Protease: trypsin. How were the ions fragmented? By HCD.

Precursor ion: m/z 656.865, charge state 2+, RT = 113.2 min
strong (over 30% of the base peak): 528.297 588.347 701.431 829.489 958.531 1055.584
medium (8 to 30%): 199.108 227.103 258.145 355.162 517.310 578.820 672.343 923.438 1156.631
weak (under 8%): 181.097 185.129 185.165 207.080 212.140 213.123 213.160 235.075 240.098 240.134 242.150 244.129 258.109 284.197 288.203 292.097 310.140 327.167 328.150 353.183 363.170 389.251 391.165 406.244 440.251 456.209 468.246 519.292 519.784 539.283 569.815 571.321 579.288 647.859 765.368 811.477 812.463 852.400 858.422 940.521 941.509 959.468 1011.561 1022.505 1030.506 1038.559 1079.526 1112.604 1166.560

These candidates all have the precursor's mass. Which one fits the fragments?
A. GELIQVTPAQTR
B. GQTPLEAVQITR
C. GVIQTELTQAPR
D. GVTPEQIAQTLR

Candidate D, GVTPEQIAQTLR. Matched b and y ions per candidate: 0 for A, 2 for B, 2 for C and 12 for D.

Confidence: confident
Identified fragments:
| m/z | ion |
|---|---|
| 181.10 | int(TP-H2O) |
| 185.13 | int(IA) |
| 199.11 | int(TP) |
| 227.10 | int(PE) |
| 240.10 | int(EQ-H2O) |
| 240.13 | b3-H2O |
| 242.15 | int(QI) |
| 258.11 | int(EQ) |
| 258.15 | b3 |
| 288.20 | y2 |
| 310.14 | int(TPE-H2O) |
| 328.15 | int(TPE) |
| 355.16 | int(PEQ) |
| 389.25 | y3 |
| 406.24 | y7-H2O++ |
| 456.21 | int(TPEQ) |
| 468.25 | int(PEQI) |
| 517.31 | y4 |
| 519.29 | y9-H2O++ |
| 519.78 | y9-NH3++ |
| 528.30 | y9++ |
| 539.28 | int(PEQIA) |
| 569.82 | y10-H2O++ |
| 571.32 | y5-NH3 |
| 578.82 | y10++ |
| 588.35 | y5 |
| 647.86 | parent-H2O++ |
| 701.43 | y6 |
| 811.48 | y7-H2O |
| 812.46 | y7-NH3 |
| 829.49 | y7 |
| 940.52 | y8-H2O |
| 941.51 | y8-NH3 |
| 958.53 | y8 |
| 1038.56 | y9-NH3 |
| 1055.58 | y9 |
| 1156.63 | y10 |
Further peaks fit a co-eluting peptide: M[Oxidation]SGVASWFQER, charge 2, m/z 657.30; its peaks: b2 235.08, b3 292.10, b4 391.17, y4 579.29, y5 765.37, y6 852.40, y7 923.44, y8 1022.51, y9 1079.53, y10 1166.56